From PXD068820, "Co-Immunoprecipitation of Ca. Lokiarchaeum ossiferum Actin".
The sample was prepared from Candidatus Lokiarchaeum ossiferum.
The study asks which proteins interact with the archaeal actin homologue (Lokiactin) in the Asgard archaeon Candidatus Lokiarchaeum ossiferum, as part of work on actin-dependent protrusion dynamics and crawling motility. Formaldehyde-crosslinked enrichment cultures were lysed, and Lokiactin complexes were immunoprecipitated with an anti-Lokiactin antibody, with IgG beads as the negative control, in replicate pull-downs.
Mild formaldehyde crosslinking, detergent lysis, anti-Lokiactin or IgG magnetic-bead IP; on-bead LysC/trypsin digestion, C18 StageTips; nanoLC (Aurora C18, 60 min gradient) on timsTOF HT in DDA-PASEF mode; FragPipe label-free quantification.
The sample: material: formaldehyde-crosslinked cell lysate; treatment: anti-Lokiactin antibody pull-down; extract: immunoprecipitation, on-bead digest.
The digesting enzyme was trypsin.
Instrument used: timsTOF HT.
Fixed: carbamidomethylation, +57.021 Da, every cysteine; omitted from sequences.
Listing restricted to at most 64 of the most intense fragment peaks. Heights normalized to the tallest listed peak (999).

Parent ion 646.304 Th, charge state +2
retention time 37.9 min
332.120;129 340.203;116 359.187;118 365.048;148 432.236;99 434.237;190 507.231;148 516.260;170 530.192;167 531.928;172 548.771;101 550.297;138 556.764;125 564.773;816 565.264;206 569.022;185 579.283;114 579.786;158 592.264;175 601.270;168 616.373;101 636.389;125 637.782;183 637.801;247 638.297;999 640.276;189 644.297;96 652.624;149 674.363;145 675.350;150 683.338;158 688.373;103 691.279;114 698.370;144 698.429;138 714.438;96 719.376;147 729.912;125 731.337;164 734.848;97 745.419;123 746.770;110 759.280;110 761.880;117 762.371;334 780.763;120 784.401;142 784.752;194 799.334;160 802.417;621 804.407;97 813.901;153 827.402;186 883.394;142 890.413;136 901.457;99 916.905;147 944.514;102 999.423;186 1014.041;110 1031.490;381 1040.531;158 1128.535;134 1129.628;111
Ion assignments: 564.773 (y10²⁺), 802.417 (y7), 1031.490 (y9), 637.801 (precursor-NH3²⁺), 530.192 (b5-NH3), 731.337 (b7), 674.363 (y5), 784.401 (y7-H2O), 1128.535 (y10), 432.236 (y3)
Potential peptides: {"YPNDGAIEWAR": 0.99}
Elemental formula: C58H82N16O18 | Calculated mass: 1290.5993 Da | Share of listed intensity explained: 25% | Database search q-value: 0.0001 | Protein match: 3-ketoacyl-CoA thiolase (NEF87_001581, A0ABY6HP46) | Neutral mass: 1290.593 Da | Order taken from the database: N3-D4, G5-A6, W9-R11